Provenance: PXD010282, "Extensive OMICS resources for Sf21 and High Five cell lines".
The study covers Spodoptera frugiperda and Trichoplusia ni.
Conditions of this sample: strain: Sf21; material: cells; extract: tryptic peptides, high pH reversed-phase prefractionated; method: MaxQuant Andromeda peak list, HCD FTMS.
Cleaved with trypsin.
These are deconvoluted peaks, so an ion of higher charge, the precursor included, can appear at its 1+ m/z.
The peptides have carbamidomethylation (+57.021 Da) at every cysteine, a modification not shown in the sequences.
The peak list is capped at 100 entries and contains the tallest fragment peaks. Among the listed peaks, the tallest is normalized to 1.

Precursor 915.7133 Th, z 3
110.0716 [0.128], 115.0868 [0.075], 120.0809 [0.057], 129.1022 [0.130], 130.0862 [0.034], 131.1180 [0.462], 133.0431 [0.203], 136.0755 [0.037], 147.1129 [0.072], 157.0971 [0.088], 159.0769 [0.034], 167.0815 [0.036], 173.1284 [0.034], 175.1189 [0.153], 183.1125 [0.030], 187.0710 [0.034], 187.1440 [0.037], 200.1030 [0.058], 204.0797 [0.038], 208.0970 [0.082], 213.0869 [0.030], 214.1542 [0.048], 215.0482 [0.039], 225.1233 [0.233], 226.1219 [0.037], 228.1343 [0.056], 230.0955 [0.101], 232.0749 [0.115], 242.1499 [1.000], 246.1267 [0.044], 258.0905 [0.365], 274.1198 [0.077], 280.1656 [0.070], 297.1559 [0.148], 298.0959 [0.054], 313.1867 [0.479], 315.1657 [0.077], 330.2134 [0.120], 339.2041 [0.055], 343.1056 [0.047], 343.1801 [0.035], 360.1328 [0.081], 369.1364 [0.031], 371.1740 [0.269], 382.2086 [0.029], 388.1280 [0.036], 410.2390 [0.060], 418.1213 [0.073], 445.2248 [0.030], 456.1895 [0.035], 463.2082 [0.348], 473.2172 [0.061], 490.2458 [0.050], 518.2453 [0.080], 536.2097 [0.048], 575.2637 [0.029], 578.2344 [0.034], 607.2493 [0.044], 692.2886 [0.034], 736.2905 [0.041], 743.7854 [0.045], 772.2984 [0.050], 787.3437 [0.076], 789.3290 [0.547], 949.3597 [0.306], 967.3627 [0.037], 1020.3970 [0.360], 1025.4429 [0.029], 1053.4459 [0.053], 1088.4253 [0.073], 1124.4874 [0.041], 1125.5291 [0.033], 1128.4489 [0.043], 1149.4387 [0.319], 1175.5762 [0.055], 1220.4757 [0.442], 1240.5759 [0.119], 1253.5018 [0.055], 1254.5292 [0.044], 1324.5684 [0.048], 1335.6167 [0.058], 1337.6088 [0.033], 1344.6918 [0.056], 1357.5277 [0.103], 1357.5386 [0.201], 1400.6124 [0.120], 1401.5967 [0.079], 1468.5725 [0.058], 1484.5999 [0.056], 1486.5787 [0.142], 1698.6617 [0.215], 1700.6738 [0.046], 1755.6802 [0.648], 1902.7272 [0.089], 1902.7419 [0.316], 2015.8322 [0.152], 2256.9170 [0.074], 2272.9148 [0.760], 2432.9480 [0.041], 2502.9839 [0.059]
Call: LQACPCLFGPDEHAEACPNDCQR
Probability correct: 99%
Next best: none
Chemical formula: C111H169N35O39S4
Calculated monoisotopic mass: 2744.1200 Da
Intensity explained: 71%
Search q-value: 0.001
Protein match: SFRICE_000571 (LOC118275544, A0A2H1VMT0)
Protein positions: 565-587
Species: Spodoptera frugiperda
Measured neutral mass: 2744.118 Da
Residues the ladder does not order: L1-Q2, P10-D11, P18-N19, C21-Q22
Peaks accounted for: 110.0716 immonium H; 120.0809 immonium F; 133.0431 immonium C(cam); 175.1189 y1; 200.1030 int. QA; 204.0797 int. AC-CO; 213.0869 int. PD; 214.1542 a2; 225.1233 b2-NH3; 230.0955 int. CP-CO; 232.0749 int. AC; 242.1499 b2; 246.1267 int. CL-CO; 258.0905 int. CP; 274.1198 int. CL; 313.1867 b3; 360.1328 int. QAC; 371.1740 int. PCL; 418.1213 int. CPC; 445.2248 a4; 456.1895 b4-NH3; 463.2082 y3; 473.2172 b4; 518.2453 int. PCLF; 575.2637 int. PCLFG; 578.2344 y4; 743.7854 y12++; 772.2984 y6-NH3; 789.3290 y6; 949.3597 y7; 1020.3970 y8; 1088.4253 y18++; 1128.4489 y19-NH3++; 1149.4387 y9; 1220.4757 y10; 1357.5386 y11; 1468.5725 y12-H2O; 1486.5787 y12; 1698.6617 y14; 1755.6802 y15; 1902.7419 y16; 2015.8322 y17; 2272.9148 y19; 2432.9480 y20